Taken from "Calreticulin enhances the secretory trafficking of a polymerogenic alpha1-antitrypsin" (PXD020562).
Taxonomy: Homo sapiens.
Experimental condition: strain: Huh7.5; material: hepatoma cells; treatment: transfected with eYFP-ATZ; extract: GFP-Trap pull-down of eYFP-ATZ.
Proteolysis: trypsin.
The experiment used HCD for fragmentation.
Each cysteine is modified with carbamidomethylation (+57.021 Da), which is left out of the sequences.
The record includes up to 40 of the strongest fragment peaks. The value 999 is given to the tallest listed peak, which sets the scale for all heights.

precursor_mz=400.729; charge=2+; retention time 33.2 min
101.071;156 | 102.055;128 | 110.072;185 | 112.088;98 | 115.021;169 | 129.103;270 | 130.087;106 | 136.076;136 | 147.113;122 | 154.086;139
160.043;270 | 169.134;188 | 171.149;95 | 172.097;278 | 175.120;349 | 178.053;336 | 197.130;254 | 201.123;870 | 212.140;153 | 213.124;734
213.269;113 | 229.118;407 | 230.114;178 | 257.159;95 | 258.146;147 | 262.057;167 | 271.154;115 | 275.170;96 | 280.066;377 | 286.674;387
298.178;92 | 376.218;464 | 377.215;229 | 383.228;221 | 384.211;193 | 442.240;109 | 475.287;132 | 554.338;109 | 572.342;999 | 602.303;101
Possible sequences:
1) VEPVTQK (prob. 98%)
Mods: none; Cleavages seen: 5 of 6; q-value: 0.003; From protein: Band 4.1-like protein 2 (EPB41L2, O43491); Protein positions: 726-732; Organism: Homo sapiens; Order taken from the database: V1-E2
Marked peaks: y1 147.113, y2 275.170, y3 376.218, y4 475.287, y5 572.342, y5(2+) 286.674, b2 229.118, y1-18 129.103, y1-17 130.087, y2-18 257.159, y2-17 258.146, y5-18 554.338, a2 201.123, a3 298.178, int PV-28 169.134, int PV 197.130, int TQ 230.114, imm Q 101.071, imm E 102.055